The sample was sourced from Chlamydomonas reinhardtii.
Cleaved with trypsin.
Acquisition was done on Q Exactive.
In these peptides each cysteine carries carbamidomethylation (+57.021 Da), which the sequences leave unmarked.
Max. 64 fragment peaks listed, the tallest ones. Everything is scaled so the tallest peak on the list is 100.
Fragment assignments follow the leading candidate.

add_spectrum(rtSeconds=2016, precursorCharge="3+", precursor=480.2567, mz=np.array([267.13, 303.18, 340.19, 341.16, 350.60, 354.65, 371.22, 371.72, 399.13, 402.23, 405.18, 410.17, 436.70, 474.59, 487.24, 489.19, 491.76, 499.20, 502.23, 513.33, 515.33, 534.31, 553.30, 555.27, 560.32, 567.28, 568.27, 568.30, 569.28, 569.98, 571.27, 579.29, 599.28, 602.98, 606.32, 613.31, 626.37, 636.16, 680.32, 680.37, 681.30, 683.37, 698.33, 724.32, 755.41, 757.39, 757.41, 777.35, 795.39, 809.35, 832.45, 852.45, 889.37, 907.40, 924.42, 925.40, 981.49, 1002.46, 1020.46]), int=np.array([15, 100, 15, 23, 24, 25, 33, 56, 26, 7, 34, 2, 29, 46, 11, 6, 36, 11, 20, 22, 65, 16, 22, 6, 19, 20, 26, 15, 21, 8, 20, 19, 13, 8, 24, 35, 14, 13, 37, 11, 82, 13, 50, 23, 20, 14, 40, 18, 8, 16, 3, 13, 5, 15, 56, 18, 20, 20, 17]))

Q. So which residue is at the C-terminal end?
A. Arginine [R].

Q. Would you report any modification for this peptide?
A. None.

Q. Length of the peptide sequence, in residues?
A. Length: 13 residues.

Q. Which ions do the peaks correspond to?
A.
303.18,y3 +AGR
515.33,y5 +LV
371.22,y7^2 +PE
606.32,y11^2
569.28,b5
698.33,b6 +E
795.39,b7 +P
924.42,b8 +E
626.37,y6-H2O
852.45,y8-H2O
405.18,b4-NH3
680.32,b6-H2O
681.30,b6-NH3
341.16,b6-NH3^2
777.35,b7-H2O
907.40,b8-NH3
474.59,precursor-NH3^3

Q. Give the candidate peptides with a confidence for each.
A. QVGHFEPELVAGR [confident]

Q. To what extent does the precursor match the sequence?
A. The calculated m/z comes out at 480.2528, for an error of +8.2 ppm.

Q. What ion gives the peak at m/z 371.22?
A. m/z 371.22 is identified as y7^2, representing the last 7 residues (PELVAGR), charge 2+.

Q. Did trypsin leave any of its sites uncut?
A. No missed cleavages.